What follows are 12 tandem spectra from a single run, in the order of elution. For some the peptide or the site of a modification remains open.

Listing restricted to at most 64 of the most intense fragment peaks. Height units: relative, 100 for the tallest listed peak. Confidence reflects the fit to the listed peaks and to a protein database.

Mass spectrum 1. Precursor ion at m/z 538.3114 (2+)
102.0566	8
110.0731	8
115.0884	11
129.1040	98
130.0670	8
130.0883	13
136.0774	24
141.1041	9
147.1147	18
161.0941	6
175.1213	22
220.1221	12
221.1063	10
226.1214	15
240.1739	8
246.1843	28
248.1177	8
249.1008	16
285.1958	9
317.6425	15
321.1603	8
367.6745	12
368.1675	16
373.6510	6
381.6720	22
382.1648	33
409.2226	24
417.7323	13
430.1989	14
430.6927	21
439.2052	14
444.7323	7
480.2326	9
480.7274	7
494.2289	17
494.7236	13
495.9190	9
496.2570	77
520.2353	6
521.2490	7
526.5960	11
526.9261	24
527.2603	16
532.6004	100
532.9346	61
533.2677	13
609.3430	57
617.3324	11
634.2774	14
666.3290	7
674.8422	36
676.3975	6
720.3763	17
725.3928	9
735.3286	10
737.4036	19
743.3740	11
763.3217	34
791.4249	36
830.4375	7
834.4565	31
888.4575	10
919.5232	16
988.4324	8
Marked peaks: 147.1147: y1 +K; 246.1843: y2 +V; 676.3975: y6; 791.4249: y7 +D; 919.5232: y8 +K; 285.1958: b2 +[+57.0215]-VK; 830.4375: b7; 130.0883: y1-NH3; 129.1040: a1
ID: [+57.0215]-VKDTITDVK [70%]

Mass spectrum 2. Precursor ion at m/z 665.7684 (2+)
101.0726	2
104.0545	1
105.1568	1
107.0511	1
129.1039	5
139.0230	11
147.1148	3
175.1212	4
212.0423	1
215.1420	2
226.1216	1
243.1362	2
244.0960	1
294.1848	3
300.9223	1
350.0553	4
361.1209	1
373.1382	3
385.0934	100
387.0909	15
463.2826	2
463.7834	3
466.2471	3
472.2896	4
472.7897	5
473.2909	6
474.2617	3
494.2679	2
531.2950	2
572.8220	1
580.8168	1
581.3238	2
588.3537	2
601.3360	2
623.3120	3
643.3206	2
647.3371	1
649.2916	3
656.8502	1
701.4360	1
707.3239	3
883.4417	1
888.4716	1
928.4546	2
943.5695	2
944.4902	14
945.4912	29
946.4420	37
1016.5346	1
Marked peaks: -
ID: no confident match

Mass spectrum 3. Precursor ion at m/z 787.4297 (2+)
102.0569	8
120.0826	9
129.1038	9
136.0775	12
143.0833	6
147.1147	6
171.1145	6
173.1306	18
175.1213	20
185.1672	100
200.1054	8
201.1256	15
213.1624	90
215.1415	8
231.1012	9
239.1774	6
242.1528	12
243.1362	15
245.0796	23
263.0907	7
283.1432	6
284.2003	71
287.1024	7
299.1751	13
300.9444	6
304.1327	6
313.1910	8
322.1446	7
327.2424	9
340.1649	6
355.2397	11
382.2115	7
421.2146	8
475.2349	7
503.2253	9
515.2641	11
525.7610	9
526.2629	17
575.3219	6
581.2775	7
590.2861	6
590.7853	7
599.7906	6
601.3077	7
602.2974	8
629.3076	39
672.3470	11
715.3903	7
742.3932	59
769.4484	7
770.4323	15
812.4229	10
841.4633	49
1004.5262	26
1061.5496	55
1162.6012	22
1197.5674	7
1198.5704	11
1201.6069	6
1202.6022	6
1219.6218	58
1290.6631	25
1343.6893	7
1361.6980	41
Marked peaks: 175.1213: y1 +R; 515.2641: y5; 629.3076: y6 +N; 742.3932: y7 +L; 841.4633: y8 +V; 1004.5262: y9 +Y; 1061.5496: y10 +G; 1162.6012: y11 +T; 1219.6218: y12 +G; 1290.6631: y13 +A; 1361.6980: y14 +A; 213.1624: b2 +IV; 284.2003: b3 +A; 355.2397: b4 +A; 1201.6069: y12-H2O; 1202.6022: y12-NH3; 601.3077: y12-H2O++; 1343.6893: y14-H2O; 672.3470: y14-H2O++; 715.3903: b8-H2O; 185.1672: a2; 327.2424: a4; 143.0833: int(AA); 171.1145: int(VA); 200.1054: int(AAG); 242.1528: int(VAA); 287.1024: int(NDG); 299.1751: int(VAAG); 304.1327: int(TGY-H2O); 322.1446: int(TGY); 421.2146: int(TGYV); 136.0775: immonium Y
ID: IVAAGTGYVLNDGS[-18.0106]VR [45%]; else IVAAGTGYVLND[-18.0106]GSVR [45%]

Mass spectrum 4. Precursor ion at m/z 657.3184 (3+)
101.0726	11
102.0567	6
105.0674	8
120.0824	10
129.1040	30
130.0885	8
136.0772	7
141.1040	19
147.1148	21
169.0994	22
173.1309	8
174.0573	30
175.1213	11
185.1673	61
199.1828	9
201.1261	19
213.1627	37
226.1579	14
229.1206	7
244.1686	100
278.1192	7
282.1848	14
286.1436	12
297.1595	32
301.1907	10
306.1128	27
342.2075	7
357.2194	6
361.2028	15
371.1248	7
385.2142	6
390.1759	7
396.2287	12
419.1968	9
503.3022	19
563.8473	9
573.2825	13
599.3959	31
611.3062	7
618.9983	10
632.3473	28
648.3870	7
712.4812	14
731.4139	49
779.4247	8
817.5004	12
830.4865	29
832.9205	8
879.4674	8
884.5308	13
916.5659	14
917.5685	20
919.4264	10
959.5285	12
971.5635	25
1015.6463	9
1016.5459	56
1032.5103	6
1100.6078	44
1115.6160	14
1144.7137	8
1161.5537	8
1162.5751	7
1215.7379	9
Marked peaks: 147.1148: y1 +K; 244.1686: y2 +P; 1162.5751: y10; 832.9205: y14++; 306.1128: b2 +SW[+31.9898]; 419.1968: b3 +L; 129.1040: y1-H2O; 130.0885: y1-NH3; 226.1579: y2-H2O; 573.2825: y10-NH3++; 278.1192: a2; 101.0726: immonium Q; 102.0567: immonium E; 120.0824: immonium F
ID: SW[+31.9898]LM[+15.9949]ELAEEQFAKDPK [40%]

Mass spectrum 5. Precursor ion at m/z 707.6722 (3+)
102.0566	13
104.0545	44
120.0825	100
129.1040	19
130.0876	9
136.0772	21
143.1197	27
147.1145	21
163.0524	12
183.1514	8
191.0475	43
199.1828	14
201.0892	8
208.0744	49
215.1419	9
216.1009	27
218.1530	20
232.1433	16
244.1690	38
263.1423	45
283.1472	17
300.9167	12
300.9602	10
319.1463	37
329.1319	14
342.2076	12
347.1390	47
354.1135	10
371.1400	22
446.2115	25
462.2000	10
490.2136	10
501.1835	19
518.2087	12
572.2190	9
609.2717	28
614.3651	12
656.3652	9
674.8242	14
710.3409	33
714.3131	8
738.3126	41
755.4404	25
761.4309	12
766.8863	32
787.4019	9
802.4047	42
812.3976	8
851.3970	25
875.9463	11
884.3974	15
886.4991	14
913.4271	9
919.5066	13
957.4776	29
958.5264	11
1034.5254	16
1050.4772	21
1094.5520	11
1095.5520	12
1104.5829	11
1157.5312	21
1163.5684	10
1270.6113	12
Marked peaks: 232.1433: y2 +GR; 462.2000: y4 +DD; 609.2717: y5 +F; 738.3126: y6 +E; 851.3970: y7 +I; 812.3976: b7; 1157.5312: b10 +TN[+0.9840]E; 1270.6113: b11 +I; 102.0566: immonium E; 120.0825: immonium F
ID: LFDEHGITN[+0.9840]EIIEFDDGR [85%]
Chemical formula: C93H137N23O34; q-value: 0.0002

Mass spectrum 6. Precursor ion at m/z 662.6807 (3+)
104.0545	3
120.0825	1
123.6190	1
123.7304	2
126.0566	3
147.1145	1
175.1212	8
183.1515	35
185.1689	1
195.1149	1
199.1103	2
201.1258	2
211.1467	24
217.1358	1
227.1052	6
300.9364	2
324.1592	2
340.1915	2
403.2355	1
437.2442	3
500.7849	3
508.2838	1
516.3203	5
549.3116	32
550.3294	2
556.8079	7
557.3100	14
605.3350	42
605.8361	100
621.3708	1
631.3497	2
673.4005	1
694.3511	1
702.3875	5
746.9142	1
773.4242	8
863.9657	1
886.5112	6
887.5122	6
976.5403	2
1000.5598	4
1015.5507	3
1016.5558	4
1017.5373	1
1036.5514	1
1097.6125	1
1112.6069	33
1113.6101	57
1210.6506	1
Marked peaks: 147.1145: y1 +K; 976.5403: y9; 746.9142: y14++; 863.9657: y16++ +SF; 702.3875: y13-H2O++; 104.0545: immonium M; 120.0825: immonium F
ID: AGMSFANAFLGINHSLAHK [45%]

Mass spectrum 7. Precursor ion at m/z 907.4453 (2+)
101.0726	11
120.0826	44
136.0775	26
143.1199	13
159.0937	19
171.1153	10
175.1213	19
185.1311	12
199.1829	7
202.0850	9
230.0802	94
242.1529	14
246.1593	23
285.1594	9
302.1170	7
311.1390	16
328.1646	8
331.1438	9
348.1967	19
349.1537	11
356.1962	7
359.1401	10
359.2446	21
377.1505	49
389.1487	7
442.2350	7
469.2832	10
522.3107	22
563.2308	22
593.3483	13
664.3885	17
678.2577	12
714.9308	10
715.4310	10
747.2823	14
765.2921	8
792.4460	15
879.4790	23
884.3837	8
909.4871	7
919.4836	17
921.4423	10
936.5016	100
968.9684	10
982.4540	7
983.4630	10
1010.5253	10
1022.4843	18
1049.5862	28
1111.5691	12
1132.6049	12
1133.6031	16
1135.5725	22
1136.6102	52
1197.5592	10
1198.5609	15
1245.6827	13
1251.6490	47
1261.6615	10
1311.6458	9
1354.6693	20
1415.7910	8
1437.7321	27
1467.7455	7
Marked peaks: 175.1213: y1 +R; 246.1593: y2 +A; 359.2446: y3 +I; 522.3107: y4 +Y; 593.3483: y5 +A; 664.3885: y6 +A; 792.4460: y7 +Q; 879.4790: y8 +S; 936.5016: y9 +G; 1049.5862: y10 +L; 1136.6102: y11 +S; 1251.6490: y12 +D; 1437.7321: y13 +W; 230.0802: b2 +[+57.0215]-DG; 377.1505: b3 +F; 563.2308: b4 +W; 678.2577: b5 +D; 765.2921: b6 +S; 919.4836: y9-NH3; 359.1401: b3-H2O; 747.2823: b6-H2O; 202.0850: a2; 349.1537: a3; 143.1199: int(LG-CO); 171.1153: int(LG); 185.1311: int(IA); 302.1170: int(WD); 348.1967: int(AYI); 389.1487: int(WDS); 101.0726: immonium Q; 120.0826: immonium F; 136.0775: immonium Y; 159.0937: immonium W
ID: [+57.0215]-DGFWDSLGSQAAYIAR [75%]

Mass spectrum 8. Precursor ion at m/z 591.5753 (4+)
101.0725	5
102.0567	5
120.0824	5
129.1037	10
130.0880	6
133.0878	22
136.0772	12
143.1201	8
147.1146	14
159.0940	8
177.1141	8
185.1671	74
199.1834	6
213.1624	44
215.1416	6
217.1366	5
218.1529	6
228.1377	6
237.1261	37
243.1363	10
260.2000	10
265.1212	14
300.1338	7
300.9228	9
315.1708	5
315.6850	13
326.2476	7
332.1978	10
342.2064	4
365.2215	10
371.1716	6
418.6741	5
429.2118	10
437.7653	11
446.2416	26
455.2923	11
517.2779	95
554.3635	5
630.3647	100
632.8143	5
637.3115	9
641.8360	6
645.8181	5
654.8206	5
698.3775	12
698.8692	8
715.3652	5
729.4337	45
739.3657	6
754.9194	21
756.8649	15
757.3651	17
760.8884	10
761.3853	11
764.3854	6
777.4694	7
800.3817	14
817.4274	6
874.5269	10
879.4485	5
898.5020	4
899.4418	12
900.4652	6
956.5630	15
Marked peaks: 147.1146: y1 +K; 218.1529: y2 +A; 332.1978: y3 +N; 446.2416: y4 +N; 517.2779: y5 +A; 630.3647: y6 +L; 315.6850: y6++; 729.4337: y7 +V; 365.2215: y7++; 956.5630: y10 +GGI; 213.1624: b2 +VI; 326.2476: b3 +I; 455.2923: b4 +E; 554.3635: b5 +V; 879.4485: b8 +TE[+23.9581]A; 129.1037: y1-H2O; 130.0880: y1-NH3; 315.1708: y3-NH3; 429.2118: y4-NH3; 185.1671: a2; 215.1416: int(IE-CO); 228.1377: int(GGI); 243.1363: int(IE); 300.1338: int(ANN); 342.2064: int(IEV); 371.1716: int(ANNA); 101.0725: immonium Q; 102.0567: immonium E
ID: VIIEVTEAAEQTVGGIVLANNAK with an aluminium ion in place of three protons (+23.958 Da) (unlocalised) [90%]

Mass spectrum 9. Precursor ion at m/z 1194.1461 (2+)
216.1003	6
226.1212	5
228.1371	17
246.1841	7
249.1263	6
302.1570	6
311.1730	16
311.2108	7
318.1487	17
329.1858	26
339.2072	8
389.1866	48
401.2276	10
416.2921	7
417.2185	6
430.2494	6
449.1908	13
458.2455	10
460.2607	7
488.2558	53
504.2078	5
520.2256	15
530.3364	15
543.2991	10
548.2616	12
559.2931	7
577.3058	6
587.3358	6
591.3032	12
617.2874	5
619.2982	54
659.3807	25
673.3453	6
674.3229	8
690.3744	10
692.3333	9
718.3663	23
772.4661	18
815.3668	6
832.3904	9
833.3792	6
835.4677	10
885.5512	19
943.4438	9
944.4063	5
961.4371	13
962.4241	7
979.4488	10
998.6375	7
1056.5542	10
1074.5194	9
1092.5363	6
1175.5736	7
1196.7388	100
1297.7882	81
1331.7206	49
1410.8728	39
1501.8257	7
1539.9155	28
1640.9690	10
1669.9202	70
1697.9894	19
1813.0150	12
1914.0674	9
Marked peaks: 1331.7206: y12; 1501.8257: y14 +GI; 1669.9202: y16 +PA; 835.4677: y16++; 389.1866: b3 +AVW[+31.9898]; 488.2558: b4 +V; 619.2982: b5 +M; 718.3663: b6 +V; 460.2607: a4; 591.3032: a5; 690.3744: a6; 226.1212: int(PAG); 339.2072: int(PAGI); 417.2185: int(VW[+31.9898]V); 449.1908: int(W[+31.9898]VM); 548.2616: int(VW[+31.9898]VM)
ID: AVW[+31.9898]VMVPAGIPTNSTIDTLIEK [40%]

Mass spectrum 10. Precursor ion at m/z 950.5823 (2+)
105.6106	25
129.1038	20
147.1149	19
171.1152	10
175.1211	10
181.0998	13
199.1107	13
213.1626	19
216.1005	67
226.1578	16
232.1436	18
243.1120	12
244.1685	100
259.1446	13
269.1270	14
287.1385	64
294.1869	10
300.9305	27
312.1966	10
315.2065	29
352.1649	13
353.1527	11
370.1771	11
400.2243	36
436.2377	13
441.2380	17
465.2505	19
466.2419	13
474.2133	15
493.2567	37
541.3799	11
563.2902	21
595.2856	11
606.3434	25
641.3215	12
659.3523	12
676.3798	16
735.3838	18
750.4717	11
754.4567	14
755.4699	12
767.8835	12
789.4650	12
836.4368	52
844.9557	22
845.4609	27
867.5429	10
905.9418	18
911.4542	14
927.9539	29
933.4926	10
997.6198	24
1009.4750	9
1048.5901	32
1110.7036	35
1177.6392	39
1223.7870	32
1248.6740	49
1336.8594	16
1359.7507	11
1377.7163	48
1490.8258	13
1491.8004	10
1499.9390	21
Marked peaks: 147.1149: y1 +K; 244.1685: y2 +P; 315.2065: y3 +A; 541.3799: y5 +LL; 755.4699: y7 +VD; 997.6198: y9 +NK; 1110.7036: y10 +I; 1223.7870: y11 +L; 1499.9390: y13 +YL; 750.4717: y13++; 216.1005: b2 +NT; 287.1385: b3 +A; 400.2243: b4 +I; 563.2902: b5 +Y; 676.3798: b6 +L; 789.4650: b7 +L; 129.1038: y1-H2O; 226.1578: y2-H2O; 269.1270: b3-H2O; 659.3523: b6-NH3; 259.1446: a3
ID: NTAIYLLINKVDLLAPK as its M+1 isotope [99%]
Chemical formula: C89H151N21O24; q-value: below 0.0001

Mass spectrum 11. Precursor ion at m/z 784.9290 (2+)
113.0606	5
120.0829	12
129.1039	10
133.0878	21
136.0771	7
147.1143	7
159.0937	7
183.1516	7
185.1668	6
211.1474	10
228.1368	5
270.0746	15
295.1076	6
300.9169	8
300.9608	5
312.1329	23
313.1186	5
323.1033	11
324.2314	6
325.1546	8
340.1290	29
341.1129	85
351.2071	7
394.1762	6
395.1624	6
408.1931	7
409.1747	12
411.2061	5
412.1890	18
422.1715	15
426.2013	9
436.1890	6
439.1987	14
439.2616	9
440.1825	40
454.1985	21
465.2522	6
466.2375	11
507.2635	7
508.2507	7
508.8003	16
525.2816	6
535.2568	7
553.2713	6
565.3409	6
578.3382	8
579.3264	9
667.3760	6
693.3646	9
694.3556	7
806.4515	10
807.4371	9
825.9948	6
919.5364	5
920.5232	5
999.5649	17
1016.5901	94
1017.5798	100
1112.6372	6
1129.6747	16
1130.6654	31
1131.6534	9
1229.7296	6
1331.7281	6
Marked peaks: 147.1143: y1 +K; 351.2071: y3 +GF; 465.2522: y4 +N; 578.3382: y5 +L; 693.3646: y6 +D; 806.4515: y7 +L; 919.5364: y8 +I; 1016.5901: y9 +P; 508.8003: y9++; 1129.6747: y10 +L; 565.3409: y10++; 270.0746: b3 +N[-17.0265]DG; 341.1129: b4 +A; 440.1825: b5 +V; 553.2713: b6 +L; 129.1039: y1-H2O; 999.5649: y9-NH3; 323.1033: b4-H2O; 422.1715: b5-H2O; 535.2568: b6-H2O; 313.1186: a4; 412.1890: a5; 183.1516: int(LP-CO); 211.1474: int(LP); 228.1368: int(LN); 324.2314: int(LPI); 439.2616: int(PILD); 120.0829: immonium F
ID: N[-17.0265]DGAVLPILDLNGFK [70%]

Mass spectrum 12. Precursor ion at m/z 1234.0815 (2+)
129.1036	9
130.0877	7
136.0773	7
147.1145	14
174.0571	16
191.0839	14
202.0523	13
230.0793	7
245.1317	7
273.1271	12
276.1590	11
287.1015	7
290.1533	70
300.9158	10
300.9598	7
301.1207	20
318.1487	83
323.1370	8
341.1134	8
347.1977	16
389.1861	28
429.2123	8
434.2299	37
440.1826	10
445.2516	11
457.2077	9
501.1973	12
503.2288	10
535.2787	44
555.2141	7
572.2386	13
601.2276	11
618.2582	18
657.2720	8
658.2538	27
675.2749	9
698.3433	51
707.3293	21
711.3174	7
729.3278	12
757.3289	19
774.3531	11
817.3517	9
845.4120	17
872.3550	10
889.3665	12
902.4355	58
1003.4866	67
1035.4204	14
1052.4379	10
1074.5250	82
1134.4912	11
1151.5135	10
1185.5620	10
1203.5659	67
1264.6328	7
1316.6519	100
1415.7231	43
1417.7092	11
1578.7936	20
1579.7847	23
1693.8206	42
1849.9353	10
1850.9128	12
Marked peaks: 147.1145: y1 +K; 276.1590: y2 +E; 347.1977: y3 +A; 434.2299: y4 +S; 535.2787: y5 +T; 698.3433: y6 +Y; 845.4120: y7 +F; 902.4355: y8 +G; 1003.4866: y9 +T; 1074.5250: y10 +A; 1203.5659: y11 +E; 1316.6519: y12 +L; 1415.7231: y13 +V; 1578.7936: y14 +Y; 1693.8206: y15 +D; 318.1487: b2 +W[+31.9898]V; 389.1861: b3 +A; 503.2288: b4 +N; 618.2582: b5 +D; 675.2749: b6 +G; 774.3531: b7 +V; 1052.4379: b9 +DY; 1151.5135: b10 +V; 129.1036: y1-H2O; 130.0877: y1-NH3; 1185.5620: y11-H2O; 601.2276: b5-NH3; 657.2720: b6-H2O; 658.2538: b6-NH3; 757.3289: b7-NH3; 872.3550: b8-NH3; 1035.4204: b9-NH3; 1134.4912: b10-NH3; 191.0839: a1; 290.1533: a2; 230.0793: int(ND); 287.1015: int(NDG); 136.0773: immonium Y; 1579.7847: y14 M+1
ID: W[+31.9898]VANDGVDYVLEATGFYTSAEK [90%]
Chemical formula: C111H159N25O39; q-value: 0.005

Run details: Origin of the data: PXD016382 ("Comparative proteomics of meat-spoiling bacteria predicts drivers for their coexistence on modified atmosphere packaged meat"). Experimental condition: material: bacterial cells; medium: meat simulation medium; time: exponential growth phase. Digestion: trypsin. MS2 spectra: HCD, acquired on Q Exactive HF-X.